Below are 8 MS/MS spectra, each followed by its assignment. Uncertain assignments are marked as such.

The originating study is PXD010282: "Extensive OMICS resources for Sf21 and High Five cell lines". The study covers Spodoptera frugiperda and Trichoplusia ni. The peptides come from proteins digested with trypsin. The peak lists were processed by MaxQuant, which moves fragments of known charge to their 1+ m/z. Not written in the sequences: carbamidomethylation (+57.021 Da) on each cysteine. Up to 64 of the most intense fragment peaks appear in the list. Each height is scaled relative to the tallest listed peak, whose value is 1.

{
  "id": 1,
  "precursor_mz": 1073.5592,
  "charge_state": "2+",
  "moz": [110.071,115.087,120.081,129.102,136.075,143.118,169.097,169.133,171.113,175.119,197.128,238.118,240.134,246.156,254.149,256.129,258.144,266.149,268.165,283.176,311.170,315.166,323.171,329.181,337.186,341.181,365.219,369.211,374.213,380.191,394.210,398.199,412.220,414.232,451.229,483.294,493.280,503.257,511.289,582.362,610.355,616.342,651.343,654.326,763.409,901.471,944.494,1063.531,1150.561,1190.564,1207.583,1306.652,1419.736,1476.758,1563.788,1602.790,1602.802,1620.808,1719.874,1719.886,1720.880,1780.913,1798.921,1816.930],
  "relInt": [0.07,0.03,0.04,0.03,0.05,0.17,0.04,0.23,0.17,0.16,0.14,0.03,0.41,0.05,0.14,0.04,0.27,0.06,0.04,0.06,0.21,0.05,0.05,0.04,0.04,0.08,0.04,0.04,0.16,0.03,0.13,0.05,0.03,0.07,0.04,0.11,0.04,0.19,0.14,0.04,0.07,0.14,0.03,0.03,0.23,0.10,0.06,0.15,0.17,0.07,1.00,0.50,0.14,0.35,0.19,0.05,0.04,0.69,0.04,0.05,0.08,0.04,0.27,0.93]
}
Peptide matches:
1) GLSAPVGSGLVGSYHFIEQAR at M+1 (confidence 0.99)
Modifications: none
Calculated monoisotopic mass: 2144.1015 Da
Assigned peaks: 1207.583 y10, 1816.930 y17, 1620.808 y15, 1306.652 y11, 240.134 b3-H2O, 1476.758 y13, 1798.921 y17-H2O, 258.144 b3, 169.133 int PV-CO, 763.409 y6, 311.170 b4-H2O, 1563.788 y14, 503.257 y4, 1150.561 y9, 143.118 a2, 171.113 b2, 175.119 y1, 374.213 y3, 1063.531 y8, 616.342 y5, 511.289 int PVGSGL, 197.128 int PV, 1419.736 y12, 254.149 int PVG, 1720.880 y16 isotope, 341.181 int PVGS, 110.071 imm(H), 1190.564 y10-NH3, 944.494 y18++, 315.166 int GSGL, 246.156 y2, 136.075 imm(Y), 398.199 int PVGSG, 1719.886 y16, 329.181 b4, 268.165 int APV, 1602.802 y15-H2O, 369.211 int LSAP, 120.081 imm(F), 169.097 int AP, 256.129 int SAP, 238.118 int SAP-H2O, 651.343 b8-H2O

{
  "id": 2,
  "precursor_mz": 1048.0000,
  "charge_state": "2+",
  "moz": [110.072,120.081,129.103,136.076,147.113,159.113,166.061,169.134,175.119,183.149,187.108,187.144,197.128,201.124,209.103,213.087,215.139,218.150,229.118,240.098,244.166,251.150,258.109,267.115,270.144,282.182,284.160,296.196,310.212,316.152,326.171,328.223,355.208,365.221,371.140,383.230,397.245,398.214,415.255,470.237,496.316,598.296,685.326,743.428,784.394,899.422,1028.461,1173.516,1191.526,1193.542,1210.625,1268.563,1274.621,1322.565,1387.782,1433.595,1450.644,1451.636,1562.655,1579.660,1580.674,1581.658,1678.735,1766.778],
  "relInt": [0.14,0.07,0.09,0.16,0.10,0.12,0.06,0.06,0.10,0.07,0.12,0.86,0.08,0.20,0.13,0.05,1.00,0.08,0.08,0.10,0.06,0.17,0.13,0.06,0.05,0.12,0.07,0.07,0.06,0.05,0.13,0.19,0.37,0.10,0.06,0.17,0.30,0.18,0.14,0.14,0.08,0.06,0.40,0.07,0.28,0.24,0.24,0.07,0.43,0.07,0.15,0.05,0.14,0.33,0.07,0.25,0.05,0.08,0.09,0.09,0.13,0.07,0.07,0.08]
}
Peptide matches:
1) TLLSVEQMYEDVSQDHAK at M+2 (confidence 0.99)
Modifications: none
Calculated monoisotopic mass: 2091.9783 Da
Assigned peaks: 215.139 b2, 187.144 a2, 1191.526 y10, 685.326 y6, 355.208 y3, 1322.565 y11, 397.245 b4-H2O, 784.394 y7, 1433.595 y12-NH3, 1028.461 y9, 899.422 y8, 201.124 y2-NH3, 328.223 b3, 136.076 imm(Y), 470.237 y4, 110.072 imm(H), 415.255 b4, 258.109 int EQ, 209.103 int HA, 1580.674 y13 isotope, 187.108 int SV, 159.113 int SV-CO, 147.113 y1, 240.098 int EQ-H2O, 129.103 y1-H2O, 1579.660 y13, 1562.655 y13-NH3, 229.118 int VE, 218.150 y2, 197.128 b2-H2O, 496.316 b5-H2O, 1581.658 y13 2nd isotope, 1678.735 y14, 1173.516 y10-H2O, 598.296 y5, 310.212 b3-H2O, 316.152 int SVE

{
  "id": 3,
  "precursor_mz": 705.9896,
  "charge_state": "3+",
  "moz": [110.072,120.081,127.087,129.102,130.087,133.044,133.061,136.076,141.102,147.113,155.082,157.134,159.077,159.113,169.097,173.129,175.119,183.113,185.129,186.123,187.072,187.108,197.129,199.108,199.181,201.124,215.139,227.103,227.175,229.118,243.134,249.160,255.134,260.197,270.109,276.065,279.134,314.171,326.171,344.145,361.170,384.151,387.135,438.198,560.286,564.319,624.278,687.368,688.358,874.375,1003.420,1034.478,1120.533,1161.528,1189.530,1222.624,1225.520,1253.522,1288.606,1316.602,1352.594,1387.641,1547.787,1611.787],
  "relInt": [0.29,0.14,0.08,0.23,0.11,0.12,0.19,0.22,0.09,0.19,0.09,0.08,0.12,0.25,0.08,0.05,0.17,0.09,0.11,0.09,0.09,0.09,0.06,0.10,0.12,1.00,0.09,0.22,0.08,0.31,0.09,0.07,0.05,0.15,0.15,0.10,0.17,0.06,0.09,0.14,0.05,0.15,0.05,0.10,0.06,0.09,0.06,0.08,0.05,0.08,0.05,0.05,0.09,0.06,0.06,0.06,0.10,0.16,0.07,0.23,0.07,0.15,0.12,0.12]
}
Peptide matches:
1) DLDCPEVTM(ox)EHFEHVLK at M+1 (confidence 0.80)
Assigned peaks: 201.124 a2, 229.118 b2, 110.072 imm(H), 129.102 y1-H2O, 147.113 y1, 260.197 y2, 120.081 imm(F), 344.145 b3, 1611.787 y13, 133.044 imm(C(cam)), 1547.787 y13-CH4SO, 130.087 y1-NH3, 326.171 int PEV, 1222.624 y10-CH4SO, 387.135 int CPE

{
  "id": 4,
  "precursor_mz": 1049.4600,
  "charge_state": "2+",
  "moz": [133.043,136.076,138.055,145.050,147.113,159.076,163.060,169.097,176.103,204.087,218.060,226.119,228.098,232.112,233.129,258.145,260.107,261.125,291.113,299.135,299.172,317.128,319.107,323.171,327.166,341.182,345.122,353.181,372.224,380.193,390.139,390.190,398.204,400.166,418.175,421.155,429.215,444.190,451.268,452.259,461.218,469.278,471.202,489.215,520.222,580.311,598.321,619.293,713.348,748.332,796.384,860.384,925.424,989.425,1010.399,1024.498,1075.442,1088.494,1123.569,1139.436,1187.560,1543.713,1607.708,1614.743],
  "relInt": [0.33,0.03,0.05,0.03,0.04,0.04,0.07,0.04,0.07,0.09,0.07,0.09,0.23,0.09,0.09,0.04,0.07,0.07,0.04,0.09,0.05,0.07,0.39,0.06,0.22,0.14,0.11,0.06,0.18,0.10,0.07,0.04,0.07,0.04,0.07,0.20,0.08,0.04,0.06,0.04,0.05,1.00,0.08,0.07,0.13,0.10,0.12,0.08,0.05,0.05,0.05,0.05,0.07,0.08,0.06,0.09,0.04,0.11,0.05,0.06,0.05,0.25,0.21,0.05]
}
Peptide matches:
1) TGCVAPYCVVEM(ox)DEPPQK at M+2 (confidence 0.99)
Modifications: oxidation on M12
Calculated monoisotopic mass: 2094.9060 Da
Assigned peaks: 469.278 y4, 319.107 b3, 133.043 imm(C(cam)), 1543.713 y13-CH4SO, 1607.708 y13, 421.155 int PYC, 372.224 y3, 520.222 int PYCV, 598.321 y5, 1088.494 y9, 580.311 y5-H2O, 232.112 int CV-CO, 233.129 int PY-CO, 226.119 int PQ, 1024.498 y9-CH4SO, 989.425 y8, 471.202 b5-H2O, 619.293 int PYCVV, 925.424 y8-CH4SO, 261.125 int PY, 260.107 int CV, 489.215 b5, 418.175 b4, 317.128 int GCV, 218.060 int GC, 323.171 int PPQ, 451.268 y4-H2O, 713.348 y6, 796.384 y7-CH4SO, 1614.743 y14-CH4SO, 461.218 a5, 748.332 int PYCVVE, 1123.569 y10-CH4SO, 1187.560 y10, 860.384 y7, 291.113 a3, 258.145 y2-NH3, 159.076 b2, 400.166 b4-H2O, 169.097 int AP, 147.113 y1, 136.076 imm(Y)

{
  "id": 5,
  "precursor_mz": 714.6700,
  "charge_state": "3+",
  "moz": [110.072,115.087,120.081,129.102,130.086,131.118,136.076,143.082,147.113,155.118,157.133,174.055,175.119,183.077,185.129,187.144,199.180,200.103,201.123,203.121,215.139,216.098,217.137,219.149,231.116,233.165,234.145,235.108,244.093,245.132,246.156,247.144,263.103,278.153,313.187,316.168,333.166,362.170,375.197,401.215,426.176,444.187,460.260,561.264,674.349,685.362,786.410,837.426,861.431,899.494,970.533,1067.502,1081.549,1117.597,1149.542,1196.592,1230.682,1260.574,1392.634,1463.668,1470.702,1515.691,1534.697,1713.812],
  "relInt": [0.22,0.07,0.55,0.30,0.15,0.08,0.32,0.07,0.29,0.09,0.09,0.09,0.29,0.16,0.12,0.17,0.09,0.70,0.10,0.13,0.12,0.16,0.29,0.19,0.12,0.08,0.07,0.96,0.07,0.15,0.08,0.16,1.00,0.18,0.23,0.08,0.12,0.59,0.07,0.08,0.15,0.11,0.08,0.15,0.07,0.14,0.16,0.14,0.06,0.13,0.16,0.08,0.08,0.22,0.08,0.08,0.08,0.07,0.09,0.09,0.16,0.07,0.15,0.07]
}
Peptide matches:
1) DFVMIAADQSNSHSIM(ox)VMK at M+2 (confidence 0.95)
Modifications: oxidation on M16
Calculated monoisotopic mass: 2138.9799 Da
Assigned peaks: 263.103 b2, 235.108 a2, 362.170 b3, 120.081 imm(F), 129.102 y1-H2O, 147.113 y1, 110.072 imm(H), 278.153 y2, 1470.702 y14-CH4SO, 130.086 y1-NH3, 426.176 int SNSH, 1534.697 y14, 1392.634 y12, 1463.668 y13, 316.168 int MIA, 1149.542 y10, 460.260 y4-CH4SO, 1260.574 y11-NH3, 861.431 y7

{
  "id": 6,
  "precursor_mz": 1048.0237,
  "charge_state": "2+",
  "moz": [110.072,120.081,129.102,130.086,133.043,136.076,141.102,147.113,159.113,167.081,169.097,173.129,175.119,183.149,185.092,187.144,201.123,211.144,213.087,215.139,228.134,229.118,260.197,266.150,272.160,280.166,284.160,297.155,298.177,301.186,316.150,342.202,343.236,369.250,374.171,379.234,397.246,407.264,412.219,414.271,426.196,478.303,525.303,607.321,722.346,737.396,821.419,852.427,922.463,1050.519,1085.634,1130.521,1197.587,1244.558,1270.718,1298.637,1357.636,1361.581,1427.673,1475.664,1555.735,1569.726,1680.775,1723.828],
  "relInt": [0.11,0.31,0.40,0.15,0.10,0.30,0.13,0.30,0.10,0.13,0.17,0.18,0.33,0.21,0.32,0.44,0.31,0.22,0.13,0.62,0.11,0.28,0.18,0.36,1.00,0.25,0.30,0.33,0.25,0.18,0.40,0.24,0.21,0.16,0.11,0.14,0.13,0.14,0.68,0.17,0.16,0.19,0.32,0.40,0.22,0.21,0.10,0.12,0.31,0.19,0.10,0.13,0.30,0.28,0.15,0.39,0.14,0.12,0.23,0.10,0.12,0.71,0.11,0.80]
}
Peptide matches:
1) IPSVQPDINYDDCVAFLK at M+1 (confidence 0.90)
Modifications: only the fixed ones
Calculated monoisotopic mass: 2093.0139 Da
Assigned peaks: 1569.726 y13, 412.219 int PSVQ, 129.102 y1-H2O, 266.150 int PSV-H2O, 525.303 b5, 120.081 imm(F), 136.076 imm(Y), 284.160 int PSV, 147.113 y1, 1244.558 y10, 298.177 b3, 280.166 b3-H2O, 211.144 b2, 183.149 a2, 478.303 y4, 260.197 y2, 369.250 a4, 130.086 y1-NH3, 407.264 y3, 1357.636 b12, 379.234 b4-H2O, 1130.521 y9, 397.246 b4, 852.427 y7, 1680.775 y14-NH3, 133.043 imm(C(cam))

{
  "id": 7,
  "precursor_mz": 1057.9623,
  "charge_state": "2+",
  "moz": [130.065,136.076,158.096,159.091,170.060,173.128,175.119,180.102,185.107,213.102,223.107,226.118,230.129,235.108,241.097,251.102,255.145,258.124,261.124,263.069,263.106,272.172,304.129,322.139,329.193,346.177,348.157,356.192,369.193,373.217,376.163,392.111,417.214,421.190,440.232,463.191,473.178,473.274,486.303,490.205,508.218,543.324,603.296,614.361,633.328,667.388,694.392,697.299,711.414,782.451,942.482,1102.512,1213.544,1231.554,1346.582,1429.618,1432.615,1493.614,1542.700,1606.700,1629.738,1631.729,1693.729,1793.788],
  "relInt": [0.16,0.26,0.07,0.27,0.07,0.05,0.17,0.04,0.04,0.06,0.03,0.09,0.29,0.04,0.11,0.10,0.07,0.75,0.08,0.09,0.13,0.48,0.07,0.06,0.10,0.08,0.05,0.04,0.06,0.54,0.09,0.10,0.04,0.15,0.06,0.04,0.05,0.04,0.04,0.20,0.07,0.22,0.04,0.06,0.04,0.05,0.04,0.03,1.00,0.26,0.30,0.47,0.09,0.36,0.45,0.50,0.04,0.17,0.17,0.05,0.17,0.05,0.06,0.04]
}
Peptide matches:
1) WAYSIM(ox)DECCAPAGITPR at M+1 (confidence 0.99)
Modifications: oxidation on M6
Calculated monoisotopic mass: 2112.9067 Da
Assigned peaks: 711.414 y7, 258.124 b2, 373.217 y3, 1429.618 y13-CH4SO, 272.172 y2, 1102.512 y10, 1346.582 y12, 1231.554 y11, 942.482 y9, 230.129 a2, 159.091 imm(W), 782.451 y8, 136.076 imm(Y), 543.324 y5, 490.205 b4-H2O, 175.119 y1, 1542.700 y14-CH4SO, 1493.614 y13, 1629.738 y15-CH4SO, 421.190 b3, 392.111 int M(ox)DE, 251.102 int YS, 226.118 int PAG, 263.069 int M(ox)D, 1213.544 y11-H2O, 261.124 int IM(ox), 255.145 y2-NH3, 508.218 b4, 304.129 int AYS-H2O, 614.361 y6, 1693.729 y15, 322.139 int AYS, 348.157 int SIM(ox), 1606.700 y14, 486.303 y4, 463.191 int SIM(ox)D, 694.392 y7-NH3, 603.296 b5-H2O, 356.192 y3-NH3, 235.108 int AY, 223.107 int YS-CO

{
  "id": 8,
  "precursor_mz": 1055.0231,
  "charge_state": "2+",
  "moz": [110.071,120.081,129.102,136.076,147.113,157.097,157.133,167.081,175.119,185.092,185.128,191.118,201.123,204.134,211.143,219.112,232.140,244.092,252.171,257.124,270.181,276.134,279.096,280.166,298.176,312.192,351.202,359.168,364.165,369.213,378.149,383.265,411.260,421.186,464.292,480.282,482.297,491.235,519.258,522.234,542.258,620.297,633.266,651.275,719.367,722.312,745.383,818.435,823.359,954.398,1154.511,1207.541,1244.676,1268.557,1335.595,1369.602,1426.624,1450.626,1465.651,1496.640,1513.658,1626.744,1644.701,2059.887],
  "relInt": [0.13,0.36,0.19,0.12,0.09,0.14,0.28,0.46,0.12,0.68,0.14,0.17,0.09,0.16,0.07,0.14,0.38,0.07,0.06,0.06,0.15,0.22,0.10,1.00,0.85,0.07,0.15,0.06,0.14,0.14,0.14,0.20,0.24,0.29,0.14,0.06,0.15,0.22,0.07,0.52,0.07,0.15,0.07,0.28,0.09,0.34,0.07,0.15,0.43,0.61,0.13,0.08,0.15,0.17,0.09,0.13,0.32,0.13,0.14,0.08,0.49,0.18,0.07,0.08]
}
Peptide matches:
1) AIPSILSGTNTVMTAETGCGK at M+1 (confidence 0.99)
Modifications: only the fixed ones
Calculated monoisotopic mass: 2107.0289 Da
Assigned peaks: 280.166 int IPS-H2O, 298.176 int IPS, 185.092 int PS, 954.398 y9, 522.234 y5, 1513.658 y15, 167.081 int PS-H2O, 823.359 y8, 722.312 y7, 1426.624 y14, 421.186 y4, 651.275 y6, 157.133 a2, 411.260 int IPSI, 129.102 y1-H2O, 1626.744 y16, 1268.557 y12, 204.134 y2, 482.297 b5, 351.202 b4-H2O, 185.128 b2, 369.213 b4, 157.097 int PS-CO, 364.165 y3, 1154.511 y11, 1369.602 y13, 201.123 int SI, 147.113 y1, 1496.640 y15-NH3, 633.266 y6-H2O, 211.143 int IP